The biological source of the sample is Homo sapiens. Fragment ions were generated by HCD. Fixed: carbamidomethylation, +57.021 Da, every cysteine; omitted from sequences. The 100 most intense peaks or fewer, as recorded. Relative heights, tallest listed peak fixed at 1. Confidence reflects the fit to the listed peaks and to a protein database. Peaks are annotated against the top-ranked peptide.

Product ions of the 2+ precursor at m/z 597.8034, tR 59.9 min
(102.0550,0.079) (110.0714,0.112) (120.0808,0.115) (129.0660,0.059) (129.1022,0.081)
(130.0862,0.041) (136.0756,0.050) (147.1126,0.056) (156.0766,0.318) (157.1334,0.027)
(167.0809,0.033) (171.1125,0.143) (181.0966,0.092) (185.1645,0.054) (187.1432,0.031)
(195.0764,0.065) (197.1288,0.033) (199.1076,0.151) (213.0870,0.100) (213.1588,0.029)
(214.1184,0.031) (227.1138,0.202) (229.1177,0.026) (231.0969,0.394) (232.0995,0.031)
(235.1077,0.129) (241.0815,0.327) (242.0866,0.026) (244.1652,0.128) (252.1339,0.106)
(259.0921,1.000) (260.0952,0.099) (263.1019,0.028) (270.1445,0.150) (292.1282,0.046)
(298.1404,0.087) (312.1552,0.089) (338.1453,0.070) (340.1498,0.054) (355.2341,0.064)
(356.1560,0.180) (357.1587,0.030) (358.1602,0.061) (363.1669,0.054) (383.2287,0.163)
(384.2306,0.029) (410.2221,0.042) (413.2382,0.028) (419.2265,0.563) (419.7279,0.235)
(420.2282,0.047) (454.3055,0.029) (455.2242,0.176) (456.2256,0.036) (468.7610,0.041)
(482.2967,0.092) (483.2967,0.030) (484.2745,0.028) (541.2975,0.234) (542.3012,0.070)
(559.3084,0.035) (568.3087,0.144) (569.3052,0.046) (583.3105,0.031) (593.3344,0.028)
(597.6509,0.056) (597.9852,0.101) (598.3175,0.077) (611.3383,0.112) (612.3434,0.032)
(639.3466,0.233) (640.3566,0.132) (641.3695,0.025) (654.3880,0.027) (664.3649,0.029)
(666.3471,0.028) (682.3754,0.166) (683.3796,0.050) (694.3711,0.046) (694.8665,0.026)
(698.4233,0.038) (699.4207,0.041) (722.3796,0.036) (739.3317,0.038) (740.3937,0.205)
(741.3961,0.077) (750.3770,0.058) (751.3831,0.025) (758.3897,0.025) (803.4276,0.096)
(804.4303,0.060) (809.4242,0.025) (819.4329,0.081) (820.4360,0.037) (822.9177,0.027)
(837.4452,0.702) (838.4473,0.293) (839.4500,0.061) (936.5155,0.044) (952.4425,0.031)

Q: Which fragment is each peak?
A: 156.0766 is y1 +H; 227.1138 is y2 +A; 356.1560 is y3 +E; 455.2242 is y4 +V; 568.3087 is y5 +L; 639.3466 is y6 +A; 837.4452 is y8 +PT; 419.2265 is y8²⁺; 936.5155 is y9 +V; 468.7610 is y9²⁺; 259.0921 is b2 +EE; 358.1602 is b3 +V; 338.1453 is y3-H2O; 819.4329 is y8-H2O; 410.2221 is y8-H2O²⁺; 241.0815 is b2-H2O; 340.1498 is b3-H2O; 102.0550 is a1; 231.0969 is a2; 171.1125 is internal-PT-CO; 181.0966 is internal-PT-H2O; 185.1645 is internal-LV-CO; 197.1288 is internal-VP; 199.1076 is internal-PT; 213.1588 is internal-LV; 229.1177 is internal-EV; 252.1339 is internal-PTA-H2O; 270.1445 is internal-PTA; 383.2287 is internal-PTAL; 413.2382 is internal-ALVE; 482.2967 is internal-PTALV; 611.3383 is internal-PTALVE; 110.0714 is immonium H; 232.0995 is a2 13C; 242.0866 is b2-H2O 13C; 260.0952 is b2 13C; 357.1587 is y3 13C; 384.2306 is internal-PTAL 13C; 419.7279 is y8²⁺ 13C; 420.2282 is y8²⁺ 13C2; 456.2256 is y4 13C; 483.2967 is internal-PTALV 13C; 612.3434 is internal-PTALVE 13C; 820.4360 is y8-H2O 13C; 838.4473 is y8 13C; 839.4500 is y8 13C2

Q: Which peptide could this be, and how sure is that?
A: EEVPTALVEAH
Chance of being right: 99%

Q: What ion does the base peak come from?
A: At m/z 259.0921 the ion is b2, which denotes the first 2 residues (EE), charge 1+.

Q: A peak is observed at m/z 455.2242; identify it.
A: The signal at m/z 455.2242 is annotated y4: the last 4 residues (VEAH), charge 1+.

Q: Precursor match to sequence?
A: Computed m/z 597.8037, giving -0.5 ppm error.